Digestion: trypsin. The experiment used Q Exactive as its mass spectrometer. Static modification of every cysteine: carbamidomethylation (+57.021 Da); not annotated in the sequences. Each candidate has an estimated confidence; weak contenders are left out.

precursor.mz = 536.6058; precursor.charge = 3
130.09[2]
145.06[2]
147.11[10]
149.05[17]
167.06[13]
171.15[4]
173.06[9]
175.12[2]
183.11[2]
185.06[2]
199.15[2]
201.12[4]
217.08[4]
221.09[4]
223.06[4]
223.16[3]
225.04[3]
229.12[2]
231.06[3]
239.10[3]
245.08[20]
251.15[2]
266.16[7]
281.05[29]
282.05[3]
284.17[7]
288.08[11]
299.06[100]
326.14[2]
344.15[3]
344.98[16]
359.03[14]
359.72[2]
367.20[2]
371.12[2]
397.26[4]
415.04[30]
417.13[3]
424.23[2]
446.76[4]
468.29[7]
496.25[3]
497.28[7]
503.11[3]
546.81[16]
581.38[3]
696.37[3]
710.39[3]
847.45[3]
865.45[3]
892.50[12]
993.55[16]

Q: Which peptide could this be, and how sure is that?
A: GDDEVVTSSHLAIHK (secure, 99%)

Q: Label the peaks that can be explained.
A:
mz,ion
993.55,y9
546.81,y10^2+
892.50,y8
288.08,b3
147.11,y1
173.06,b2
266.16,y2-H2O
497.28,y9^2+
468.29,y4
284.17,y2
397.26,y3
446.76,y8^2+
344.15,DEV internal
581.38,y5
417.13,b4
326.14,DEV-H2O internal
145.06,a2
359.72,y6^2+
130.09,y1-NH3

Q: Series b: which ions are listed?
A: b2, b3 and b4.

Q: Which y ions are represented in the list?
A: y1, y2, y3, y4, y5, y6, y8, y9 and y10.

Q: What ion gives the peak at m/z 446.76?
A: The peak at m/z 446.76 belongs to y8^2+, i.e. the last 8 residues (SSHLAIHK), charge 2+.

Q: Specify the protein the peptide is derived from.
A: Titin (Ttn, A2ASS6), residues 20724 to 20738.